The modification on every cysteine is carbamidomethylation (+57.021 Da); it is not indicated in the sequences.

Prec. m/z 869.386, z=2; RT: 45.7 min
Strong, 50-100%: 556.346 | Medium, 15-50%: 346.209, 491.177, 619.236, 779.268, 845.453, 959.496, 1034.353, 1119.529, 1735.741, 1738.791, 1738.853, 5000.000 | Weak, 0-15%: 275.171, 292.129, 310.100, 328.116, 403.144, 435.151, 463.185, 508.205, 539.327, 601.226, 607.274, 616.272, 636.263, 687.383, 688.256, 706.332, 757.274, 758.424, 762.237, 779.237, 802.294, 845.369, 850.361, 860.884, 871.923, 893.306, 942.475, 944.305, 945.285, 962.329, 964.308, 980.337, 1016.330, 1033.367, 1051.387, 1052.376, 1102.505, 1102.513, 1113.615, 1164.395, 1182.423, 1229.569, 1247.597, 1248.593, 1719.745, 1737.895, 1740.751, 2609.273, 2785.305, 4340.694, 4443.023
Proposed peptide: [Gln->pyro-Glu]-QTDYQCNSAMPIAQK
Conf.: 0.99
Chemical formula: C72H112N20O26S2; Explained intensity: 62%; Bond coverage: 10 of 14; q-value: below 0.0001
Identified fragments: 275.171 y2, 292.129 internal-YQ, 310.100 b3-H2O, 328.116 b3, 346.209 y3, 463.185 a4, 491.177 b4, 508.205 internal-TDYQ, 539.327 y5-NH3, 556.346 y5, 601.226 b5-H2O, 619.236 b5, 687.383 y6, 758.424 y7, 762.237 b6-NH3, 779.268 b6, 845.453 y8, 893.306 b7, 942.475 y9-NH3, 959.496 y9, 962.329 b8-H2O, 980.337 b8, 1033.367 b9-H2O, 1034.353 b9-NH3, 1051.387 b9, 1102.505 y10-NH3, 1119.529 y10, 1164.395 b10-H2O, 1182.423 b10, 1229.569 y11-H2O, 1247.597 y11

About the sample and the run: This sample is of Adineta vaga origin. Sample conditions: material: whole animal soluble protein extract. The digestion used trypsin. The measurements were made on timsTOF Pro.